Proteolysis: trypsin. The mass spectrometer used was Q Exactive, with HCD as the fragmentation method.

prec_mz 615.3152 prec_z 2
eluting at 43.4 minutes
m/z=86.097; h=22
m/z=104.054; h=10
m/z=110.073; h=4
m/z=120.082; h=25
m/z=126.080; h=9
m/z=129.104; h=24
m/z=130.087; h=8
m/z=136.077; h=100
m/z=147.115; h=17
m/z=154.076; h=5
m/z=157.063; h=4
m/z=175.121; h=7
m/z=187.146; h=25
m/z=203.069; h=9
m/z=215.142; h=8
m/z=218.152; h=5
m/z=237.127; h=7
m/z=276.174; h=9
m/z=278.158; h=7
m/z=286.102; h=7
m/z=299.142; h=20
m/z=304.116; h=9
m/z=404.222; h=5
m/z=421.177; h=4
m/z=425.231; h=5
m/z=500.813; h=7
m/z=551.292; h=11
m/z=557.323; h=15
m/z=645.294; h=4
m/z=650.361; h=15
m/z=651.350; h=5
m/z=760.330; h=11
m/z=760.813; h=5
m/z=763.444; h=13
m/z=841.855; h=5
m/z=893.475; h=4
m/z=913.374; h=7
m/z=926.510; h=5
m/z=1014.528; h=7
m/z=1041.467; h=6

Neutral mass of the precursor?
First m/z − 1.00728, then × 2: 1228.616 Da.

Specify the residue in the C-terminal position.
The residue is lysine (K).

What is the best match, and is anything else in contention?
  SDTYIVFGEAK (confidence 0.99)

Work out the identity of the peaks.
147.115: y1, 218.152: y2, 404.222: y4, 551.292: y5, 650.361: y6, 763.444: y7, 926.510: y8, 203.069: b2, 304.116: b3, 129.104: y1-H2O, 130.087: y1-NH3, 286.102: b3-H2O, 86.097: immonium L/I, 120.082: immonium F, 136.077: immonium Y

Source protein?
Nascent polypeptide-associated complex subunit alpha (NACA, Q13765), residues 117 to 127.

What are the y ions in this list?
y1, y2, y4, y5, y6, y7 and y8.